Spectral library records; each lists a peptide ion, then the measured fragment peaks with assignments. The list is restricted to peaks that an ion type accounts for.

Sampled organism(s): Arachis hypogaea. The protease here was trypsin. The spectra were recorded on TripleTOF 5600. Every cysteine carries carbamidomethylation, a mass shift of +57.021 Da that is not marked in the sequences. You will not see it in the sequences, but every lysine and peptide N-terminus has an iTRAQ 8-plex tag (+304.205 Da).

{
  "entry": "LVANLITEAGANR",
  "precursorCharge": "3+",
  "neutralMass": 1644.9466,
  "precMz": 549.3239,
  "peakList": [[158.089, 9.9, "y1-NH3"], [175.117, 27.7, "y1"], [203.102, 12.5, "internal-TE-CO"], [213.086, 11.3, "internal-TE-H2O"], [231.098, 15.1, "internal-TE"], [272.135, 15.1, "y2-NH3"], [302.135, 8.2, "internal-TEA"], [305.208, 15.5, "intact tag"], [390.293, 7.9, "a1"], [417.213, 9.2, "y4"], [418.294, 100.0, "b1"], [471.222, 10.5, "y5-NH3"], [488.248, 27.7, "y5"], [489.370, 9.9, "a2"], [517.367, 59.3, "b2"], [588.399, 27.7, "b3"], [617.310, 28.2, "y6"], [702.441, 67.8, "b4"], [718.349, 65.1, "y7"], [787.531, 10.4, "a5"], [815.518, 9.2, "b5"], [831.437, 10.6, "y8"]]
}
Probability correct: 0.99